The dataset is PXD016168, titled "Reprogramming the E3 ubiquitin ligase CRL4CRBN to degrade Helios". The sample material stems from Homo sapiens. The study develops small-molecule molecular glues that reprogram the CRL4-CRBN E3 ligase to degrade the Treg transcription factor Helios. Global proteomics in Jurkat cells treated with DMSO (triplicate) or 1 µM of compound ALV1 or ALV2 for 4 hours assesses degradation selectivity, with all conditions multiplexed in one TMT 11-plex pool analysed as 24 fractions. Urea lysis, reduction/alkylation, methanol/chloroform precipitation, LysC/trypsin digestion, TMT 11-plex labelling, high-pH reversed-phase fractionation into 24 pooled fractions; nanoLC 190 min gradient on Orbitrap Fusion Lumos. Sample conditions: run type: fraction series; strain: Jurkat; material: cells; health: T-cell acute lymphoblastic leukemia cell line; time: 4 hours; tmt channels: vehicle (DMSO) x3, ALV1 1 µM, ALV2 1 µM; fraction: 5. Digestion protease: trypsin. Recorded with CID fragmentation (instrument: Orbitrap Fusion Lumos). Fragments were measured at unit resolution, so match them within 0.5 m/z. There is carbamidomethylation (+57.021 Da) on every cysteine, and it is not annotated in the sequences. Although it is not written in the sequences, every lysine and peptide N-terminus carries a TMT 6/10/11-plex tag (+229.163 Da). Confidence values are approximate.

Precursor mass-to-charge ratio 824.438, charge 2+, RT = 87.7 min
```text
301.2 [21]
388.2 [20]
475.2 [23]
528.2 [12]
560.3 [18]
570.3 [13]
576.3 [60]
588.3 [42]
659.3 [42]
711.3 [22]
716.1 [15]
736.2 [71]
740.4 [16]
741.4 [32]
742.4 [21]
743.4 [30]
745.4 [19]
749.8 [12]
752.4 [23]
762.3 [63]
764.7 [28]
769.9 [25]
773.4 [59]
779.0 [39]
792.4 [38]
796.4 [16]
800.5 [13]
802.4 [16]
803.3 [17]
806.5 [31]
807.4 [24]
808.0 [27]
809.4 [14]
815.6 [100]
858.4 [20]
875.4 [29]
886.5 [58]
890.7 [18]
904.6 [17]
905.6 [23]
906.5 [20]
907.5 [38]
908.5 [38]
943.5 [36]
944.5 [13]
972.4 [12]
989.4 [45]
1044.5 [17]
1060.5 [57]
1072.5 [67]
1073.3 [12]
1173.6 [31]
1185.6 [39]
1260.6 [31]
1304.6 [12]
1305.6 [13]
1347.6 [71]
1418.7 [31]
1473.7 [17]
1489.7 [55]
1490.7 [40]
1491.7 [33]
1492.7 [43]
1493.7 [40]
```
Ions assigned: {"y4": 576.3, "y6": 762.3, "y7": 875.4, "y8": 989.4, "y9": 1060.5, "y10": 1173.6, "y11": 1260.6, "y12": 1347.6, "b1": 301.2, "b2": 388.2, "b3": 475.2, "b4": 588.3, "b5": 659.3, "b6": 773.4, "b7": 886.5, "b8": 943.5, "b9": 1072.5, "b10": 1185.6, "b12": 1473.7, "y8-NH3": 972.4, "b4-H2O": 570.3, "a4": 560.3, "a9": 1044.5, "a7 or y7-NH3": 858.4, "parent-H2O++": 815.6, "b8 isotope": 944.5}
Sequence: ASSLANLGELCQR
Estimated confidence: 0.99
Molecular formula: C65[13C]4H119N20[15N]O23S
Bond coverage: 11 of 12
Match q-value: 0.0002
Source protein: Transport and Golgi organization protein 6 homolog (TANGO6, Q9C0B7)
Residues: 975-987
Measured neutral mass: 1646.861 Da